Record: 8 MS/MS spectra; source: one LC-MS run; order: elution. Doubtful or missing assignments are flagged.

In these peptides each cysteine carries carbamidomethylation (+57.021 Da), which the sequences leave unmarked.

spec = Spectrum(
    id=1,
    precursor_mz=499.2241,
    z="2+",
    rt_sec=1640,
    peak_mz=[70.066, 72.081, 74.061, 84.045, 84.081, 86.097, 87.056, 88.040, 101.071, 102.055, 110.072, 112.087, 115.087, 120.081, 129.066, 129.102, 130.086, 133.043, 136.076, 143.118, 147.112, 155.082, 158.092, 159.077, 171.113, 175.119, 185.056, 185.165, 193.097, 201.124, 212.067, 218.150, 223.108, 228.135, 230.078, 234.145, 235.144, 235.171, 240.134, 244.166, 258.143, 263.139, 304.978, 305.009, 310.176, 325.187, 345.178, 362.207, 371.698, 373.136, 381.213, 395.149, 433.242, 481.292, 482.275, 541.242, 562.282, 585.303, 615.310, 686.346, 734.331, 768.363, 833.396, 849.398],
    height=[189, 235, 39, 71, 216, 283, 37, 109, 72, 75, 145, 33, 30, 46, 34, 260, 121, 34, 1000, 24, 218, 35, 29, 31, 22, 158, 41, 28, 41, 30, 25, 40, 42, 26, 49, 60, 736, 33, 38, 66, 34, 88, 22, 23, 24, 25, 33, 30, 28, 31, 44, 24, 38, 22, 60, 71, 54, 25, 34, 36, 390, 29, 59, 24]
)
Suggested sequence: DNNICYAK
Chance of being right: 80%
Also possible: other - 20%
Neutral mass: 996.434 Da
Fragment assignments:
y1 147.11
y2 218.15
y3 381.21
y4 541.24
y6 768.36
b2 230.08
y1-H2O 129.10
y1-NH3 130.09
y2-NH3 201.12
b2-H2O 212.07
a1 88.04
immonium K-NH3 84.08
immonium L/I 86.10
immonium N 87.06
immonium C(cam) 133.04
immonium Y 136.08

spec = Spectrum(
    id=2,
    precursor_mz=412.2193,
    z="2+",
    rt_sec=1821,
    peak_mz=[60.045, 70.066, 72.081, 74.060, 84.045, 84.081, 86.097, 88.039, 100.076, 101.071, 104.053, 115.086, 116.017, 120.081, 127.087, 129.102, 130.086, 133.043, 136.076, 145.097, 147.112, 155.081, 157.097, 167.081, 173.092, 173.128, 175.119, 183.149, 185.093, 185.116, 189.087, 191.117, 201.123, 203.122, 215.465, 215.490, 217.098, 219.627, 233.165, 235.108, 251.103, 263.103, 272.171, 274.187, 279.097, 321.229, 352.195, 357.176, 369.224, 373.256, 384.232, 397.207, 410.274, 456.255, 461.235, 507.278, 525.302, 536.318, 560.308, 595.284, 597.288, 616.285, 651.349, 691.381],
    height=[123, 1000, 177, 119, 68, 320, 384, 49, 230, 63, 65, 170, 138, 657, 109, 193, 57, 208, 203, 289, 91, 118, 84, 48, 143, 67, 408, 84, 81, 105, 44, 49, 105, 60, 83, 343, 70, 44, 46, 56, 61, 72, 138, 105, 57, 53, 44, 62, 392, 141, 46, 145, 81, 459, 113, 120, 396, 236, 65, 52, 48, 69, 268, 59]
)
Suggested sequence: ATDYVVR
Chance of being right: 80%
Also possible: other - 20%
Neutral mass: 822.424 Da
Fragment assignments:
y1 175.12
y2 274.19
y3 373.26
y4 536.32
y5 651.35
b2 173.09
b2-H2O 155.08
a2 145.10
immonium V 72.08
immonium T 74.06
immonium D 88.04
immonium Y 136.08

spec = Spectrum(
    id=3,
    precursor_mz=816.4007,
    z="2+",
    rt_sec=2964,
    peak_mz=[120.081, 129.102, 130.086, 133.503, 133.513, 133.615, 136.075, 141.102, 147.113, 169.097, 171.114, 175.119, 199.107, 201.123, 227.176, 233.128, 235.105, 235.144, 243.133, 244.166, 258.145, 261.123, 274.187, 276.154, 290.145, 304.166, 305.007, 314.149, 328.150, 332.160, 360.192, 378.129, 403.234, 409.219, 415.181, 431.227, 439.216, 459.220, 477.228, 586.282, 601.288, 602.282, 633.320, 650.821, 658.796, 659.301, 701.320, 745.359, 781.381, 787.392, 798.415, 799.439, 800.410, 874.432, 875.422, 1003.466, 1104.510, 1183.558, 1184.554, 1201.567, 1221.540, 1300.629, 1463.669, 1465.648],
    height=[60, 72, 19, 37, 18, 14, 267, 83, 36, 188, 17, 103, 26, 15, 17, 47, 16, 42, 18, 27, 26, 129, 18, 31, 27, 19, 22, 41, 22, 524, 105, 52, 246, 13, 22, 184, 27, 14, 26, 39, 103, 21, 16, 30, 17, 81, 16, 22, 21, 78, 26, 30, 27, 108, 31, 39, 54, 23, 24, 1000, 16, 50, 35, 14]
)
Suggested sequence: APYVPTESPATVEDR
Chance of being right: 99%
Formula: C71H110N18O26
Theoretical neutral mass: 1630.7839 Da
Bond coverage: 9 of 14
Neutral mass: 1630.787 Da
Fragment assignments:
y1 175.12
y2 290.15
y7 787.39
y8 874.43
y9 1003.47
y10 1104.51
y11 1201.57
y11(2+) 601.29
y12 1300.63
y12(2+) 650.82
b2 169.10
b3 332.16
b4 431.23
y5-NH3 602.28
y11-H2O 1183.56
b3-H2O 314.15
a2 141.10
a3 304.17
a4 403.23
internal PT-CO 171.11
internal PT 199.11
internal TV 201.12
internal PY-CO 233.13
internal PY 261.12
internal PTE 328.15
internal PYV 360.19
internal PTES 415.18
immonium Y 136.08
y11-H2O iso1 1184.55

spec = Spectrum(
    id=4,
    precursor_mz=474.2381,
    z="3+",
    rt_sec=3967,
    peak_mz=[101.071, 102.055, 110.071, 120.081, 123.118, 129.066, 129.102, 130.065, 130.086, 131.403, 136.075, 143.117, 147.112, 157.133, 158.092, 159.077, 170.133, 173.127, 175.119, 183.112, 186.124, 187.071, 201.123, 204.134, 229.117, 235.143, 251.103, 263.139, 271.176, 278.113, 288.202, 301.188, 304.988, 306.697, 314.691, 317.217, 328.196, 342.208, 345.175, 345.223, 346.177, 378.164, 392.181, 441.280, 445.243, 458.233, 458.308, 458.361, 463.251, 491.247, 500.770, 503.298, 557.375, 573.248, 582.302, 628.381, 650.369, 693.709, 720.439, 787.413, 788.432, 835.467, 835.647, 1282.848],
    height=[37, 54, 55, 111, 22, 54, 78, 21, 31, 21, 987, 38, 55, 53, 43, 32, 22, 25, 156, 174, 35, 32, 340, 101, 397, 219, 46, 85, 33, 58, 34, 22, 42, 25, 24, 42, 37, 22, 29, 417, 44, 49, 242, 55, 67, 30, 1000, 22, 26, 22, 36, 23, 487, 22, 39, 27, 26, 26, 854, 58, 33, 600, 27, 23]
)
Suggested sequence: AGEYNVHFWLGK
Chance of being right: 99%
Formula: C68H93N17O17
Theoretical neutral mass: 1419.6935 Da
Bond coverage: 8 of 11
Neutral mass: 1419.692 Da
Fragment assignments:
y1 147.11
y2 204.13
y3 317.22
y4 503.30
y5 650.37
y8(2+) 500.77
y9(2+) 582.30
b2 129.07
y1-H2O 129.10
y1-NH3 130.09
y2-H2O 186.12
a2 101.07
immonium E 102.06
immonium H 110.07
immonium F 120.08
immonium Y 136.08

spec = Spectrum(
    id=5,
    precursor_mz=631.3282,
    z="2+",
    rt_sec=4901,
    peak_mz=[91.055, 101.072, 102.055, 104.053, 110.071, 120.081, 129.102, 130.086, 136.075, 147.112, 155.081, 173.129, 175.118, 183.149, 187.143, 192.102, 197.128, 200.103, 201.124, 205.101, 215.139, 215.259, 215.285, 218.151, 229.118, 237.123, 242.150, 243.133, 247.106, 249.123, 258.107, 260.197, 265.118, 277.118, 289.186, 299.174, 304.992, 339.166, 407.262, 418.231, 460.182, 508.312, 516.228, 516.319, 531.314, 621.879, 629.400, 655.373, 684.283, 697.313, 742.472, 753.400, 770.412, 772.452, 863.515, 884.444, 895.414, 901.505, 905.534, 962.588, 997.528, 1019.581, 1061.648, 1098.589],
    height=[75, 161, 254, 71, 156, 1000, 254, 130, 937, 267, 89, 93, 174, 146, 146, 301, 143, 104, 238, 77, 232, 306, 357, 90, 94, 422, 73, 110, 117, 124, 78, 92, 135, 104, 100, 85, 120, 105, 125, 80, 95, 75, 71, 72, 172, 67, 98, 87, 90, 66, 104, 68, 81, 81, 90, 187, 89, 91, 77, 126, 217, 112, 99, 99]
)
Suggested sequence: unidentified
Neutral mass: 1260.642 Da

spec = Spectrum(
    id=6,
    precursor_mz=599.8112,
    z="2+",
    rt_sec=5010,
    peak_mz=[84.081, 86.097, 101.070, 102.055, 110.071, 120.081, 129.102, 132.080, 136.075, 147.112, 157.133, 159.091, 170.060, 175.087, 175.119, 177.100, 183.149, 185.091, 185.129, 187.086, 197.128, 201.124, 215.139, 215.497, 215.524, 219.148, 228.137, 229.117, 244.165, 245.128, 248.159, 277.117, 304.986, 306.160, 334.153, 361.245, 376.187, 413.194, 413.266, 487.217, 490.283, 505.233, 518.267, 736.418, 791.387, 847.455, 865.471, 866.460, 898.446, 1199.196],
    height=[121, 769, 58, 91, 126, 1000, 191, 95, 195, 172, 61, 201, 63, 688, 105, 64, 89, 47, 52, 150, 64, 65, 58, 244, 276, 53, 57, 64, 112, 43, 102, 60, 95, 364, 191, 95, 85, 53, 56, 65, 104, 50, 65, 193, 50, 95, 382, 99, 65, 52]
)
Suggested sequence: FWEFVELTK
Chance of being right: 95%
Formula: C60H83N11O15
Theoretical neutral mass: 1197.6070 Da
Bond coverage: 6 of 8
Neutral mass: 1197.608 Da
Fragment assignments:
y1 147.11
y2 248.16
y3 361.25
y4 490.28
y6 736.42
y7 865.47
b2 334.15
y1-H2O 129.10
y7-H2O 847.46
a2 306.16
internal LT-H2O 197.13
internal VE-CO 201.12
internal LT 215.14
internal VE 229.12
internal EF 277.12
internal EFV 376.19
immonium K-NH3 84.08
immonium L/I 86.10
immonium E 102.06
immonium F 120.08
immonium W 159.09

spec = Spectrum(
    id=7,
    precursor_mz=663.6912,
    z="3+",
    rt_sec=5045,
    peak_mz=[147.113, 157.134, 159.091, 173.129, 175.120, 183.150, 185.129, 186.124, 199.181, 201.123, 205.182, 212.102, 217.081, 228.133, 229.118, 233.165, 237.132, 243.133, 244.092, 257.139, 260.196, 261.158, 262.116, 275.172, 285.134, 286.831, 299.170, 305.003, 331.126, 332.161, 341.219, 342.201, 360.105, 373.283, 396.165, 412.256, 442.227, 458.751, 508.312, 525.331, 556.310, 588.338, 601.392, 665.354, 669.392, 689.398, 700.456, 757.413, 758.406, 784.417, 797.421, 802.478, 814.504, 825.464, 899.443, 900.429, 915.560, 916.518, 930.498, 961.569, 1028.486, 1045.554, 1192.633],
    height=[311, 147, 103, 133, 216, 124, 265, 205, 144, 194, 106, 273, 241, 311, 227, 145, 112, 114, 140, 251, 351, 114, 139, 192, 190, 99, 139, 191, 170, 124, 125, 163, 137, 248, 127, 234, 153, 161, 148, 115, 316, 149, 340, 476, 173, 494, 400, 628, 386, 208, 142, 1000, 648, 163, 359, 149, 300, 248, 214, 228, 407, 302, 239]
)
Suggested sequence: KALNEIDDEFNVDIILK
Chance of being right: 99%
Formula: C89H145N21O30
Theoretical neutral mass: 1988.0466 Da
Bond coverage: 11 of 16
Neutral mass: 1988.052 Da
Fragment assignments:
y1 147.11
y2 260.20
y3 373.28
y5 601.39
y6 700.46
y7 814.50
y8 961.57
b5 556.31
b6 669.39
b7 784.42
b8 899.44
b9 1028.49
internal ALN 299.17
internal DII 342.20
internal DDE 360.11
internal NVDI 442.23
Likely interfering peptide: LAINILTTIQAR, charge 2, m/z 663.91; its peaks: y1 175.12, b2 185.13, b4 412.26, y6 689.40, y7 802.48, y8 915.56

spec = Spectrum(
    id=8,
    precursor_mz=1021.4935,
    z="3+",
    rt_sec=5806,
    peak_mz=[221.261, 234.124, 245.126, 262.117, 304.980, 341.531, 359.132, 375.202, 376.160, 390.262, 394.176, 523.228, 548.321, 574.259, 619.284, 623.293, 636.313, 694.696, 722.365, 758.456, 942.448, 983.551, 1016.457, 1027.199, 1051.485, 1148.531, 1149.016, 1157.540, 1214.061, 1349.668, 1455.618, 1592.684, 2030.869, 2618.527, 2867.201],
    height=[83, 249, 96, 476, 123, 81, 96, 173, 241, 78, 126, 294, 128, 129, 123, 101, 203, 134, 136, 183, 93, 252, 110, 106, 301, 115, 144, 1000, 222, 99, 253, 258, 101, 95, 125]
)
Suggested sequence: NFNFLIPDAPELVHTFLEQEQDASCK
Chance of being right: 90%
Formula: C137H204N34O44S
Theoretical neutral mass: 3061.4491 Da
Bond coverage: 9 of 25
Neutral mass: 3061.459 Da
Fragment assignments:
y3 394.18
y12 1455.62
y13 1592.68
y18(2+) 1051.49
y20(2+) 1157.54
y21(2+) 1214.06
b2 262.12
b3 376.16
b4 523.23
b5 636.31
y20-H2O(2+) 1148.53
y20-NH3(2+) 1149.02
b3-NH3 359.13
b5-NH3 619.28
a2 234.12
internal NFL 375.20

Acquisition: Cleaved with trypsin. The mass spectrometer used was Q Exactive HF-X, with HCD as the fragmentation method.